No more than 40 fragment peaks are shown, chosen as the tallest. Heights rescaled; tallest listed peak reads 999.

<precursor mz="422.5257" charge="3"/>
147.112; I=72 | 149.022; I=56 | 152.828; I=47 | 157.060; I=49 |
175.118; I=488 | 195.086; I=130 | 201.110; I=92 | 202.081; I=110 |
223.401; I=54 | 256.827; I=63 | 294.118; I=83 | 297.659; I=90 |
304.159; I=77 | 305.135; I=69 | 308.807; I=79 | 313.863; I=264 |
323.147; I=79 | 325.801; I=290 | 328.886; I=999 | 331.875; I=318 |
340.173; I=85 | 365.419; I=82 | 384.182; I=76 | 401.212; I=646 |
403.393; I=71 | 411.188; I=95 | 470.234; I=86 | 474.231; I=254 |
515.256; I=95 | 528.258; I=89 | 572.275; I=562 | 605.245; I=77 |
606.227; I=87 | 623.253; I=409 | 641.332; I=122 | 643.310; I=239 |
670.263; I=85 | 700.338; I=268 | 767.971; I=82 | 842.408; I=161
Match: HGQQDGAGNPER
Confidence in the match: firm, 99%
Calculated mass: 1264.5545 Da
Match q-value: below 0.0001
Protein's organism: Homo sapiens
Neutral mass: 1264.555 Da
Order not shown by the fragments: H1-G2, Q4-D5
Labelled peaks:
175.118	y1+
304.159	y2+
401.212	y3+
201.110	y3++
515.256	y4+
572.275	y5+
643.310	y6+
700.338	y7+
195.086	b2+
323.147	b3+
623.253	b6+
384.182	y3-NH3+
305.135	b3-H2O+
605.245	b6-H2O+
606.227	b6-NH3+

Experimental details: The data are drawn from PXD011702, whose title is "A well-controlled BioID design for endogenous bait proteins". Organism: Homo sapiens. The sample: strain: HCT116; material: cells; treatment: doxorubicin and biotin; dose: doxorubicin 1 µM; biotin 50 µM; time: 24 h; medium: McCoy's 5A with dialyzed FBS; extract: streptavidin enrichment of biotinylated proteins. Enzyme used for proteolysis: trypsin. Measurements were performed with Q Exactive as the instrument. Multiply charged fragments may be listed at their singly charged m/z, since the data were charge-deconvoluted.